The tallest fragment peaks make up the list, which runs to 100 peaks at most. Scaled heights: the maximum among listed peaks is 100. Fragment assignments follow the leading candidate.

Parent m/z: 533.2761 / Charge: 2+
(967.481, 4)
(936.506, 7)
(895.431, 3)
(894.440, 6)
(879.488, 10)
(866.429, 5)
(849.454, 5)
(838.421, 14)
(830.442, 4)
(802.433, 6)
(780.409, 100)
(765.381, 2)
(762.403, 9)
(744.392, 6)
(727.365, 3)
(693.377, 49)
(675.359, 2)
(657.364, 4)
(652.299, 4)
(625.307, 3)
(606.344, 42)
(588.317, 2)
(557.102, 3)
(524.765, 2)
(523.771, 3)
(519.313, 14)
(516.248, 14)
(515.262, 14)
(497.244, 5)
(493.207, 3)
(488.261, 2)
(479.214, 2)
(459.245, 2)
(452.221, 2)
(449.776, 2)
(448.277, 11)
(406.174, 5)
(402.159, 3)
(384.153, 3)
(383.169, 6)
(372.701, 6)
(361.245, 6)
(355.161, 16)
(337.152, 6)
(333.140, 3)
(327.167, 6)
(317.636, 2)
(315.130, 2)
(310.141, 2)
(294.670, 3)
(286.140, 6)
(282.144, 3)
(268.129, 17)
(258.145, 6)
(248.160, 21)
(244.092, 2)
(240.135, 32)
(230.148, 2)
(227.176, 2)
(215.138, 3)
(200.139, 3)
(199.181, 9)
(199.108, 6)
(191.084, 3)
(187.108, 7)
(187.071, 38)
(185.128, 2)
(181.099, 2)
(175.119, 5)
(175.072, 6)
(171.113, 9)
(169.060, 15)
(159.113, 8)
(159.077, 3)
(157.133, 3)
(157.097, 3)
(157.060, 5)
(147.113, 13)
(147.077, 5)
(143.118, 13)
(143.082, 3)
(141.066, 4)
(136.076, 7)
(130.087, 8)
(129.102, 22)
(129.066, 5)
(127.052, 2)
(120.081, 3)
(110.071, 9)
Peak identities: y1 +K = 147.113, y2 +T = 248.160, y3 +I = 361.245, y4 +S = 448.277, y5 +A = 519.313, y6 +S = 606.344, y7 +S = 693.377, y8 +S = 780.409, y10 +GV = 936.506, b2 +EG = 187.071, b3 +V = 286.140, y1-18 = 129.102, y1-17 = 130.087, y2-18 = 230.148, y6-18^2 = 294.670, y8-18 = 762.403, b2-18 = 169.060, b3-18 = 268.129, b4-18 = 355.161, a2 = 159.077, a3 = 258.145, parent-17^2 = 524.765, internal SS-28 = 147.077, internal SS-18 = 157.060, internal GV = 157.097, internal VS-28 = 159.113, internal SS = 175.072, internal VS = 187.108, internal IT = 215.138, internal SSSA = 333.140
Top hit: EGVSSSASITK
Certainty: confident
Modified residues: none | Monoisotopic mass: 1064.5350 Da | Precursor error: +2.5 ppm | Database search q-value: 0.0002 | Measured neutral mass: 1064.538 Da

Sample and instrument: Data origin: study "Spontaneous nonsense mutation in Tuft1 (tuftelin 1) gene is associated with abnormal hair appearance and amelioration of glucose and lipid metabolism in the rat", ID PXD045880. Species of origin: Rattus norvegicus. Sample conditions: strain: BXH6 recombinant inbred; material: liver; genotype: wild type. Proteins were cut into peptides with trypsin. Recorded with HCD fragmentation (instrument: Orbitrap Exploris 480).